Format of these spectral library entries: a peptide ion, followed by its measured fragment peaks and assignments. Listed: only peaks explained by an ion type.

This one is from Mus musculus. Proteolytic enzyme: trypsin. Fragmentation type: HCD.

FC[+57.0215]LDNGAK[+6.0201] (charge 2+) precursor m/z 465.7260
120.081 100 immonium F
133.043 4 immonium C(cam)
135.122 10 y1-18
136.106 4 y1-17
153.133 8 y1
172.071 3 int NG
224.170 3 y2
243.109 2 int NGA
280.111 3 a2
281.191 6 y3
287.099 5 int DNG
308.106 5 b2
378.206 4 y4-17
389.149 2 int C[+57.0215]LD
395.235 13 y4
510.261 10 y5
623.345 19 y6
783.376 9 y7
Assignment confidence: 99%

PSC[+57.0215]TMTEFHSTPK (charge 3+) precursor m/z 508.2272
102.055 21 immonium E
104.053 21 immonium M
110.072 100 immonium H
120.081 50 immonium F
129.102 69 y1-18
130.086 27 y1-17
133.043 27 immonium C(cam)
147.113 42 y1
157.097 71 a2
185.092 34 b2
205.101 15 int TM-28
226.155 20 y2-18
233.095 11 int TM
234.090 14 int C[+57.0215]T-28
244.165 62 y2
248.070 25 int SC[+57.0215]
262.085 12 int C[+57.0215]T
285.135 20 int FH
285.155 19 y5^2
327.112 18 b3-18
331.107 12 int SC[+57.0215]T-18
345.213 13 y3
349.117 14 int SC[+57.0215]T
432.245 21 y4
446.169 16 b4
569.304 23 y5
716.372 20 y6
845.418 15 y7
946.462 26 y8
1077.502 14 y9
Assignment confidence: 99%

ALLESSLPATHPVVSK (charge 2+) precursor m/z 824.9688
110.072 18 immonium H
129.102 27 y1-18
130.087 7 y1-17
147.113 26 y1
157.134 32 a2
185.129 44 b2
197.129 6 int PV
227.175 7 int LL
234.145 17 y2
243.134 24 int LE
270.145 6 int PAT
298.213 19 b3
330.166 6 int LES
333.213 6 y3
407.203 18 int PATH
427.255 6 b4
529.335 51 y5
583.310 5 b6-18
648.383 5 y6-18
666.392 14 y6
917.517 5 y9-18
935.532 100 y9
1048.611 5 y10
1135.646 7 y11
1222.676 22 y12
1351.718 6 y13
Assignment confidence: 99%

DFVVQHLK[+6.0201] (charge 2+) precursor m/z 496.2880
72.082 37 immonium V
84.045 8 immonium Q-17
86.097 56 immonium L/I
88.040 7 a1
110.072 18 immonium H
120.081 38 immonium F
135.123 19 y1-18
136.107 12 y1-17
153.134 19 y1
235.108 100 a2
251.151 13 int HL
263.103 34 b2
266.218 4 y2
365.193 12 int VQH
403.279 16 y3
464.262 7 int VVQH
478.282 4 int VQHL
514.310 5 y4-17
630.404 14 y5
729.471 11 y6
Assignment confidence: 99%

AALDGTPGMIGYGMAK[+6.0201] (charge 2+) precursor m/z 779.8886
115.087 25 a2
135.122 26 y1-18
136.076 27 immonium Y
136.106 11 y1-17
143.082 43 b2
153.133 26 y1
155.082 12 int PG
224.170 24 y2
229.118 29 int LD
256.093 11 int DGT-18
274.104 9 int DGT
278.113 9 int GYG
286.122 35 int PGM
300.155 13 int ALD
399.205 10 int PGMI
412.231 35 y4
632.317 59 y6
745.401 22 y7
876.441 12 y8
933.457 10 y9
1030.515 100 y10
Assignment confidence: 99%